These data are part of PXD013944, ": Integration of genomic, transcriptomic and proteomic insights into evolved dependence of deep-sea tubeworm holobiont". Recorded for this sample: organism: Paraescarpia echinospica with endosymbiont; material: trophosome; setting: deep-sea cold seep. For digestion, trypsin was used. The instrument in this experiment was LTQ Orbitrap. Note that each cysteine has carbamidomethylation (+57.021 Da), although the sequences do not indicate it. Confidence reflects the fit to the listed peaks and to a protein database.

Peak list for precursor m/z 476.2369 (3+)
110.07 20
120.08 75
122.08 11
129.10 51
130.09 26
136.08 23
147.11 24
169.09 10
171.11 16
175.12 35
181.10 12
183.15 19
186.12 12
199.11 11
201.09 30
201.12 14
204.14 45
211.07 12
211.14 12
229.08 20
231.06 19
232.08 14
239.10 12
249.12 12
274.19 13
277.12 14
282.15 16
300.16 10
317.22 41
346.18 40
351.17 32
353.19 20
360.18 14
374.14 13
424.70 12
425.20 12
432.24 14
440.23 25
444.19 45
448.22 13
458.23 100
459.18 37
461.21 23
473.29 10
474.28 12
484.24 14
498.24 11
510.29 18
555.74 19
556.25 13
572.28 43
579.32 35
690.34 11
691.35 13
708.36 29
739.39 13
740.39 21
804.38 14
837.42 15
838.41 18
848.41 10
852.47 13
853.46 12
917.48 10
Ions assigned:
| m/z | ion |
|---|---|
| 147.11 | y1 +K |
| 204.14 | y2 +G |
| 317.22 | y3 +L |
| 432.24 | y4 +D |
| 579.32 | y5 +F |
| 708.36 | y6 +E |
| 444.19 | b4 |
| 572.28 | b5 +K |
| 360.18 | b6^2 +F |
| 848.41 | b7 +E |
| 424.70 | b7^2 |
| 498.24 | b8^2 +F |
| 555.74 | b9^2 +D |
| 129.10 | y1-H2O |
| 130.09 | y1-NH3 |
| 186.12 | y2-H2O |
| 690.34 | y6-H2O |
| 837.42 | y7-H2O |
| 838.41 | y7-NH3 |
| 351.17 | b6-H2O^2 |
| 448.22 | internal GDKF |
| 120.08 | imm F |
| 425.20 | b7^2 M+1 |
Assignment: DRGDKFEFDLGK, probability 99%
PTMs: none; Chemical formula: C63H95N17O21; Measured neutral mass: 1425.689 Da